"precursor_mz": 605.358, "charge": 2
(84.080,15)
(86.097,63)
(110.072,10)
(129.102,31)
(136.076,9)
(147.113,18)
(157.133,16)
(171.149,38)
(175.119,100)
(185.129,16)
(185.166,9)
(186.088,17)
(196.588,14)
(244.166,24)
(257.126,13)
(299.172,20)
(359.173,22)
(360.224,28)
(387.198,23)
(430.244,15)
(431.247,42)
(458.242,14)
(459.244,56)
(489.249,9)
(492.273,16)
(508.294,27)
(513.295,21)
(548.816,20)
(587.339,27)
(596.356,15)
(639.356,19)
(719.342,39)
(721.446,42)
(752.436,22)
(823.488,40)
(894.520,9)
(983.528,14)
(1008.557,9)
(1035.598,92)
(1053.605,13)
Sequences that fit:
1) LANAALLRPDR: almost certain, 99%
PTMs: none
Explained intensity: 49%
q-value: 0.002
Species: Sordaria macrospora
Observed mass: 1208.701 Da
Interpreted peaks: imm L/I = 86.097; a2 = 157.133; y1 = 175.119; b2 = 185.129; AN internal = 186.088; ANA internal = 257.126; b3 = 299.172; y3 = 387.198; y9++ = 513.295; y10++ = 548.816; precursor-H2O++ = 596.356; y5-NH3 = 639.356; y6-NH3 = 752.436; y7-NH3 = 823.488; y8-NH3 = 894.520; y9-NH3 = 1008.557; b10 = 1035.598

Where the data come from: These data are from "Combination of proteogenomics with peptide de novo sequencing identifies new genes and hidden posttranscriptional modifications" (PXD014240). Species: Sordaria macrospora. The sample: strain: R19027 (wild type); genotype: wild type; genome: PRJNA391581; material: mycelium; time: 7 days; medium: BMM liquid medium; method: trypsin digestion, pH 8. Cleavage enzyme: trypsin.